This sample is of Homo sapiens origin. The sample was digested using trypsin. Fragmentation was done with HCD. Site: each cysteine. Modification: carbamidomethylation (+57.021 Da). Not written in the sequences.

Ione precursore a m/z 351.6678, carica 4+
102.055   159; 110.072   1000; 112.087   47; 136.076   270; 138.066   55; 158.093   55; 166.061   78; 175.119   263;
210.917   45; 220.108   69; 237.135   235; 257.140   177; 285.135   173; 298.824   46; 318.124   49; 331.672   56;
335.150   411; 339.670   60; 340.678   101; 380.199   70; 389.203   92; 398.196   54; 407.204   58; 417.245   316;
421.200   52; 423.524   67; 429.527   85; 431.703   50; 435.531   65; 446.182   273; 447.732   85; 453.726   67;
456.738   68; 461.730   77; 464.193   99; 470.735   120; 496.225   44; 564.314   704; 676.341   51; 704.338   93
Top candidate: VHTGERPYECR 0.99
Modified residues: only the fixed ones
Formula: C58H90N20O19S
Theoretical neutral mass: 1402.6412 Da
Share of listed intensity explained: 60%
Bonds covered: 7 of 10
Neutral mass: 1402.642 Da
Order not fixed by the main ion series: T3-R6
Peak labels:
102.055	immonium E
110.072	immonium H
112.087	immonium R-NH3
136.076	immonium Y
158.093	y1-NH3
175.119	y1
237.135	b2
318.124	y2-NH3
331.672	b6-H2O++
335.150	y2
340.678	b6++
380.199	b7-H2O++
389.203	b7++
431.703	y6-H2O++
435.531	y10+++
446.182	y3-H2O
461.730	b8-H2O++
464.193	y3
470.735	b8++
496.225	y7-H2O++